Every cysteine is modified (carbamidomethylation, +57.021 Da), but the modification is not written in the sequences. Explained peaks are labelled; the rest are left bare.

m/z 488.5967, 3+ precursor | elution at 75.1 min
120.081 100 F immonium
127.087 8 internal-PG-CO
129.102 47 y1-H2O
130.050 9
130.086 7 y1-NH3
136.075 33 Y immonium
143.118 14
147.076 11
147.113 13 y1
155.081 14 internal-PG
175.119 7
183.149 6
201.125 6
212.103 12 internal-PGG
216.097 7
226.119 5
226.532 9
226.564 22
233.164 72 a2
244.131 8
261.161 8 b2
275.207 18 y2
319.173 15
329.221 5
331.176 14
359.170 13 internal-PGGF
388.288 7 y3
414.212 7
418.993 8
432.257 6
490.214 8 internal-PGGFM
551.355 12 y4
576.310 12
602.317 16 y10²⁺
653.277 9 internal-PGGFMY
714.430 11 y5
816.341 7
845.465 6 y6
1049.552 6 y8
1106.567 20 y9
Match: FIPGGFMYYIKK
Confidence in the match: 0.99
Modified residues: none | Bond coverage: 9 of 11 | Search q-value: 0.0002 | From protein: Sodium ion-translocating decarboxylase subunit beta (CBS1_05675, A0ABX5QS03) | Species: Fervidobacterium changbaicum | Order taken from the database: F1-I2, G5-F6

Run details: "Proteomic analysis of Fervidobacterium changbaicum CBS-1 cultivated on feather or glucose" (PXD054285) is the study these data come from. Biological source: Fervidobacterium changbaicum. Experimental condition: strain: CBS-1; genome: CP026721. The proteins had been digested by trypsin. Acquisition instrument: Orbitrap Exploris 480.